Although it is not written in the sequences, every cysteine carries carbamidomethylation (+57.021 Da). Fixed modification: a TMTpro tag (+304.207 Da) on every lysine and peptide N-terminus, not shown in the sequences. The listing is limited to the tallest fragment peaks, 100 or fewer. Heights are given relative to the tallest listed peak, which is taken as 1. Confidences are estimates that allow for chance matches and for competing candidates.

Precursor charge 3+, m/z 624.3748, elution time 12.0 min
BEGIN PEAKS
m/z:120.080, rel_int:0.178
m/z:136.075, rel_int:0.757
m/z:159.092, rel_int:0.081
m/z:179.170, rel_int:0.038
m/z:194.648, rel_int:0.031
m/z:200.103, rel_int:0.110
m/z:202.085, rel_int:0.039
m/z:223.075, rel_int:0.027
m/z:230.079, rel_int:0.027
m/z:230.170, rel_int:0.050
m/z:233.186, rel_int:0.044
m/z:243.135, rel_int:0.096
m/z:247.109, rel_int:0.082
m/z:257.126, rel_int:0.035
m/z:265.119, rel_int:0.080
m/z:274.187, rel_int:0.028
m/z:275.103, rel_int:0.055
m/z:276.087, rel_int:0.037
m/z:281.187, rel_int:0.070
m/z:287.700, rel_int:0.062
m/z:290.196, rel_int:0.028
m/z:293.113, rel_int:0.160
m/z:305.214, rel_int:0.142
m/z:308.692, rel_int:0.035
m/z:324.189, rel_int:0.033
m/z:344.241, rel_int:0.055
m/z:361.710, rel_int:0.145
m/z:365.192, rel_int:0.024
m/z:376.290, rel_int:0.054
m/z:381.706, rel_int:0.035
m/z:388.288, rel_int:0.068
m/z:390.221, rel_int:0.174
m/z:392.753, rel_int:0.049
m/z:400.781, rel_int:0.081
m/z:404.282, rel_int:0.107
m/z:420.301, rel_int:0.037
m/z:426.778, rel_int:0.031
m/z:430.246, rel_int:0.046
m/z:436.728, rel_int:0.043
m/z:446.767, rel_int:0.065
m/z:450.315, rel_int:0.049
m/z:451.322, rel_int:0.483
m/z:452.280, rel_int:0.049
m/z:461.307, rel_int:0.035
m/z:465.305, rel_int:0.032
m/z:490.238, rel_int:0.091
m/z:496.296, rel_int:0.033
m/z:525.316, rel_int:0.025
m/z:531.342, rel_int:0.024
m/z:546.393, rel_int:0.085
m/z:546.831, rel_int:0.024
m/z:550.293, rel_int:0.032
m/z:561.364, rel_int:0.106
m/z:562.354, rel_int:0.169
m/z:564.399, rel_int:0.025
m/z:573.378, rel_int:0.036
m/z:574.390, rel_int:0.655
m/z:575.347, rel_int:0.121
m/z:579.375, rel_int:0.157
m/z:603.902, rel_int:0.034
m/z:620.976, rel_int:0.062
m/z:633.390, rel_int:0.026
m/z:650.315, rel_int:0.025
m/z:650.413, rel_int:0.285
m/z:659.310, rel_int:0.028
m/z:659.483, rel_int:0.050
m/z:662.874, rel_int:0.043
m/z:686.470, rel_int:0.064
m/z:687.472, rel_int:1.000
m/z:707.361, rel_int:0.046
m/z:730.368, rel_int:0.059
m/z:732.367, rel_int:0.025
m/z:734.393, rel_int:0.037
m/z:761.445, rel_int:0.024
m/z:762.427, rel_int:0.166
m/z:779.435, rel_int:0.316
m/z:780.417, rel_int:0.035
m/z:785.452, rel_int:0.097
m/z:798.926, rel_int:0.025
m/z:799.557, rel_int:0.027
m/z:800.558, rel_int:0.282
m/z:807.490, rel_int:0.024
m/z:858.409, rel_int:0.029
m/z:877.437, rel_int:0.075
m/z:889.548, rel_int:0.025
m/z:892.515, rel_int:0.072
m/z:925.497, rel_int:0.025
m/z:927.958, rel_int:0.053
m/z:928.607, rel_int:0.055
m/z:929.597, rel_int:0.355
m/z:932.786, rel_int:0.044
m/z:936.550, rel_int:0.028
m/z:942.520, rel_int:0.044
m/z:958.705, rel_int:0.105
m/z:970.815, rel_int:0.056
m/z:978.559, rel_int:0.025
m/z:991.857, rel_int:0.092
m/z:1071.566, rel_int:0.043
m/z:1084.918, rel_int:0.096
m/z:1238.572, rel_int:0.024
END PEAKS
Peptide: VGLLLEYEAQK
Est. probability: 99%
Runners-up: none in contention
Molecular formula: C74[13C]14H145N15[15N]4O24; Share of listed intensity explained: 57%; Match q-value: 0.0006; Protein: SPRY domain-containing protein 4 (SPRYD4, Q8WW59); Organism: Homo sapiens; Residues whose order the peaks leave open: Y7-E8
Explained peaks:
* 136.08 = Y immonium
* 200.10 = int. AQ
* 243.14 = int. LE
* 265.12 = int. EY-CO
* 275.10 = int. EY-H2O
* 290.20 = y2^2
* 293.11 = int. EY
* 305.21 = intact tag
* 376.29 = a1
* 404.28 = b1
* 451.32 = y1
* 461.31 = b2
* 546.39 = a3
* 562.35 = y2-NH3
* 574.39 = b3
* 579.38 = y2
* 633.39 = y3-NH3
* 650.41 = y3
* 659.48 = a4
* 687.47 = b4
* 761.45 = y4-H2O
* 762.43 = y4-NH3
* 800.56 = b5
* 925.50 = y5-NH3
* 929.60 = b6
* 942.52 = y5
* 1071.57 = y6

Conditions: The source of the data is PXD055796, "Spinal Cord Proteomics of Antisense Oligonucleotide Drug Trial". This one is from Homo sapiens. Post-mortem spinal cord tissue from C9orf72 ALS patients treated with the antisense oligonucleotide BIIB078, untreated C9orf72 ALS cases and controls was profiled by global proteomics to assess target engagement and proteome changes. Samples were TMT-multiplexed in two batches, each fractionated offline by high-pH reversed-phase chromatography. The sample: run type: fraction series; material: spinal cord tissue; extract: high-pH reversed-phase peptide fraction; fraction: 06. Proteins were cut into peptides with trypsin. Instrument: Orbitrap Astral, HCD.